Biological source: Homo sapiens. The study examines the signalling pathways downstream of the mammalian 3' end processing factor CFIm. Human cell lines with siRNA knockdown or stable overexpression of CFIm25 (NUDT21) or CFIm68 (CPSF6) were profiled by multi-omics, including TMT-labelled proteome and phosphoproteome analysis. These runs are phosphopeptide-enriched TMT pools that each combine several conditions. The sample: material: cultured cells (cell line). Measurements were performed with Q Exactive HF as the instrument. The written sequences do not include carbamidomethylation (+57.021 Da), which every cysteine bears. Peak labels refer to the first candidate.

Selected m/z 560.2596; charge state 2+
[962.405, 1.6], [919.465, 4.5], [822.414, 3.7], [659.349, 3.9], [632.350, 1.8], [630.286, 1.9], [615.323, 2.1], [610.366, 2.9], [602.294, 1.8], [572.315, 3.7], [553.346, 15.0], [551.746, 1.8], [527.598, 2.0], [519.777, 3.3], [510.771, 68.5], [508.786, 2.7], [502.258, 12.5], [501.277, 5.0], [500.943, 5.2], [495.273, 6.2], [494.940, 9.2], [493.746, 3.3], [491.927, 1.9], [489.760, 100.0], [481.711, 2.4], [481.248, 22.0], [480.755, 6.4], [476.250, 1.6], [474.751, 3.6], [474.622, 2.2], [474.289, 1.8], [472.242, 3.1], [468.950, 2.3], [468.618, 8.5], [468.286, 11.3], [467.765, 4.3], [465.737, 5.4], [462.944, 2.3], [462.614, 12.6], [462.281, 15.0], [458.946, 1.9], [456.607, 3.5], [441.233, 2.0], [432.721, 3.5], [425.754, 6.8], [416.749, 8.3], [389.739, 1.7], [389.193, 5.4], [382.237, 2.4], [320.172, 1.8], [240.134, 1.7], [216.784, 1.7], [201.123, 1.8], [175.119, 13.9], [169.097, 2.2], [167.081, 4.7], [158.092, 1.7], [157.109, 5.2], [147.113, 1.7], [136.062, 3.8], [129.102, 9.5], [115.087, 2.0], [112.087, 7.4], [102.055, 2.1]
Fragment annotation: no assignments
Possible peptides: no confident match
Observed mass: 1118.505 Da